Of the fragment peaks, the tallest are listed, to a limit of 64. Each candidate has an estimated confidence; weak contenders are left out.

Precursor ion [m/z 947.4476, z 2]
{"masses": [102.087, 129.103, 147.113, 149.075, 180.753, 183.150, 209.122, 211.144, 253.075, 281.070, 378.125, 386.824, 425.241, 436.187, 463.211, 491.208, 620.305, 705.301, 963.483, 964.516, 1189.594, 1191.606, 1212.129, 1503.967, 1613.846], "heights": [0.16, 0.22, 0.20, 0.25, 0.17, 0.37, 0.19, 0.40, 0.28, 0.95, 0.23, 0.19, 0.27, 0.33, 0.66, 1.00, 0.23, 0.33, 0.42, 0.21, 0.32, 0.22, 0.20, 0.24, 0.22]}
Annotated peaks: 147.113 is y1+, 436.187 is y3+, 620.305 is y5+, 1189.594 is y10+, 1613.846 is y14+, 281.070 is b2+, 378.125 is b3+, 491.208 is b4+, 705.301 is b6+, 129.103 is y1-H2O+, 253.075 is a2+, 463.211 is a4+, 183.150 is internal-PL-CO, 211.144 is internal-PL, 425.241 is internal-PLVD
Proposed sequence: C(+39.99)HPLVDPEPFVALC(+57.02)EK [medium, 75%]

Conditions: The analysed material came from Homo sapiens. Label-free global proteomics of surgically resected meningioma tissue and non-tumor controls (dura and arachnoid mater) from individual patients, analysed by WHO grade and radiological parameters to find prognostic markers. This deposit contains a single run from a meningioma tissue sample. Sample details: material: brain tumor tissue; clinical group: meningioma. The protein sample was treated with trypsin for digestion. Mass spectrometer: Q Exactive. Fragmentation method: HCD.